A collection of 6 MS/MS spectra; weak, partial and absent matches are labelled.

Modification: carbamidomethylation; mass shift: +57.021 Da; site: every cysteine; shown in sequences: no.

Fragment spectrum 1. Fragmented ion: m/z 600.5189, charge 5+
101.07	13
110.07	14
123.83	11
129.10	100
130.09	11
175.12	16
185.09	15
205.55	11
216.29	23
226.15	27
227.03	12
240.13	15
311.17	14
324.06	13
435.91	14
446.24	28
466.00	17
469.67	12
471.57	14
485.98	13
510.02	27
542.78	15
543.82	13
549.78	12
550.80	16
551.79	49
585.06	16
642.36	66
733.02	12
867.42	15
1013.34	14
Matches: none found

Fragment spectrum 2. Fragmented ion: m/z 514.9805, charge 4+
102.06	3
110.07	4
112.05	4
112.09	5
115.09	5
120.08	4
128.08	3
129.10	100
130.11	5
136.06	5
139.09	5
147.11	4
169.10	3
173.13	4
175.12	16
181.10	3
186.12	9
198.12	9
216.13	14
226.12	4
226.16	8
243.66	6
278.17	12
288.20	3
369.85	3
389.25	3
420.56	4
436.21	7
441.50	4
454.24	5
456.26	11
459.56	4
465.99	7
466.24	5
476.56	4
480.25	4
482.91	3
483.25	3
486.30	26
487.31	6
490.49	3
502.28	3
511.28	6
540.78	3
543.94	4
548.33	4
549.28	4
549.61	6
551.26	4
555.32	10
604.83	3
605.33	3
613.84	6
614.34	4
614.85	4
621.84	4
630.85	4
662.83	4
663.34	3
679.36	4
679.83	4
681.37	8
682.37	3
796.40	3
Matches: unassigned

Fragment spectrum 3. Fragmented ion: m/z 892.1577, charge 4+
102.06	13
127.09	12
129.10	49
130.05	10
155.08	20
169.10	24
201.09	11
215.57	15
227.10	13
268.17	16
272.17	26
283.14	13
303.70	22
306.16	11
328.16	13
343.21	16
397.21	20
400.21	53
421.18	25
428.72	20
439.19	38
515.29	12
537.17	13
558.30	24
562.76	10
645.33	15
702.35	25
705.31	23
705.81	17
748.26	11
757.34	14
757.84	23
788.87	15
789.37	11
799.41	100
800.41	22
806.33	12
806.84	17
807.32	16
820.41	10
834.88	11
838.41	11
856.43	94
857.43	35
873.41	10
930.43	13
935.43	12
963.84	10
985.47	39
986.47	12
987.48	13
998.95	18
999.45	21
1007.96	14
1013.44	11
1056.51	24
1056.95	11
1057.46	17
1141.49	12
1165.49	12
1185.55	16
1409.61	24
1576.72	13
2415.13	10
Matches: unassigned

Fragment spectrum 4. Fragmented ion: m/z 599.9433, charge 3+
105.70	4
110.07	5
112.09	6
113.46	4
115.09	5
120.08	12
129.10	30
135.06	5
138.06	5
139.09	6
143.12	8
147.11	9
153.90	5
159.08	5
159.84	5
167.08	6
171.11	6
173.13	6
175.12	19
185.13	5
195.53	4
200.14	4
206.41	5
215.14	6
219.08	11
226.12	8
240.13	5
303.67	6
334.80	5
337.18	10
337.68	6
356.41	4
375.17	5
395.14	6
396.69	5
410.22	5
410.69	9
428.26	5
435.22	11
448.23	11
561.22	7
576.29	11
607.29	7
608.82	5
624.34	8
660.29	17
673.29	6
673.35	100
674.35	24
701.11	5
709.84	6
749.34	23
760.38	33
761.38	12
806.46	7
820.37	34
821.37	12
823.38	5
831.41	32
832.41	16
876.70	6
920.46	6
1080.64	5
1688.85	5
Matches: no reliable match

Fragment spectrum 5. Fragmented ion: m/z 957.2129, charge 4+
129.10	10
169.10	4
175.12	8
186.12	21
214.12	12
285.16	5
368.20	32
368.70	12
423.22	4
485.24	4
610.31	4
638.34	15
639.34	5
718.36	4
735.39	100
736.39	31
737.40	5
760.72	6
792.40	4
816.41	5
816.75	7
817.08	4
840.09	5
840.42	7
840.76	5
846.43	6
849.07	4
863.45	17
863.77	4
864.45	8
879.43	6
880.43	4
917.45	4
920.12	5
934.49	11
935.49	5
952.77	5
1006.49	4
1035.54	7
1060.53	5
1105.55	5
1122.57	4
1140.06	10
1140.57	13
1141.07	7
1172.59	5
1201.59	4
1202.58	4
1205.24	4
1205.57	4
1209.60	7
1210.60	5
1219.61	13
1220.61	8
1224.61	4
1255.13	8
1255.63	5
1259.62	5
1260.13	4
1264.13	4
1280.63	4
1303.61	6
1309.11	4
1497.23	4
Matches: unidentified

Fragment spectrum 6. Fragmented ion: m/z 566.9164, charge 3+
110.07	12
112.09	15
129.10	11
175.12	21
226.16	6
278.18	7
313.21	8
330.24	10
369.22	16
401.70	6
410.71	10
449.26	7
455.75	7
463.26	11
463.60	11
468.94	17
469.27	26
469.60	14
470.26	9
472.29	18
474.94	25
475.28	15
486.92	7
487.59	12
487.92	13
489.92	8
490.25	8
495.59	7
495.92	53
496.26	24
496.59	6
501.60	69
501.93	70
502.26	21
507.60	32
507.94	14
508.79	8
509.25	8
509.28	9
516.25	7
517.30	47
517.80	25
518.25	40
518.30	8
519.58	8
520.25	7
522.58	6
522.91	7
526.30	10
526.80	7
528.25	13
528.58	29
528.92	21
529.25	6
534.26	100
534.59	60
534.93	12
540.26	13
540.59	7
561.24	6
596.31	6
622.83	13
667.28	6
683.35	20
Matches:
- SRKM[Oxidation]QLS[Phospho]SSEM[Oxidation]FR [0.40]
- SRKM[Oxidation]QLSSS[Phospho]EM[Oxidation]FR [0.25]
- SRKM[Oxidation]QLSS[Phospho]SEM[Oxidation]FR [0.25]
- S[Phospho]RKM[Oxidation]QLSSSEM[Oxidation]FR [0.05]
Same sequence; the site is what is uncertain.
Annotation, assuming the first:
534.26,precursor-98^3+
507.60,b8^2+
469.27,y3
502.26,b9-98^2+ or b4-17
175.12,y1
526.80,y8^2+
226.16,b2-18
667.28,y5-18

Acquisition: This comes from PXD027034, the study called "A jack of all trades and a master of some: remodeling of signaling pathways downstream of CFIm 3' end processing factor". Sample from Homo sapiens. Spectrometer: Q Exactive HF. Low-resolution MS/MS; allow 0.5 m/z on fragment masses.